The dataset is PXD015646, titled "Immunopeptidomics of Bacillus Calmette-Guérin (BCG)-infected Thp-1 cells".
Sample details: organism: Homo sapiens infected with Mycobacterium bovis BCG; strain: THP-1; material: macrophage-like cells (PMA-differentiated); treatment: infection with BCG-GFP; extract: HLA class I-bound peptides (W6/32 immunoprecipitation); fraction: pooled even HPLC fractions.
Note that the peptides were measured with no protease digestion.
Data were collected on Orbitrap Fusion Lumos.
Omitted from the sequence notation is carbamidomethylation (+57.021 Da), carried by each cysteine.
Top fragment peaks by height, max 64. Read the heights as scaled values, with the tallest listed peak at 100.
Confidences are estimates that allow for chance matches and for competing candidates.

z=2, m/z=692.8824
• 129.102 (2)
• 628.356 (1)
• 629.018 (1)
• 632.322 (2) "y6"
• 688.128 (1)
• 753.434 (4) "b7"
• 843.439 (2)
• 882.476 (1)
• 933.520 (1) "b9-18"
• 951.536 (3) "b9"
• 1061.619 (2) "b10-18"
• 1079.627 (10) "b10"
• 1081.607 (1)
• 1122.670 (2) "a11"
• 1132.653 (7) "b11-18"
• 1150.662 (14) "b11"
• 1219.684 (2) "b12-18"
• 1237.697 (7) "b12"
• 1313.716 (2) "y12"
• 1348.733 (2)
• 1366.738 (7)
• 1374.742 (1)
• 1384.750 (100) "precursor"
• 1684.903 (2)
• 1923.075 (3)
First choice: APKRTQAPTKASE
P(correct): 99%
Theoretical neutral mass: 1383.7470 Da; Precursor error: +2.3 ppm; Backbone bonds with an ion: 6 of 12; Observed mass: 1383.750 Da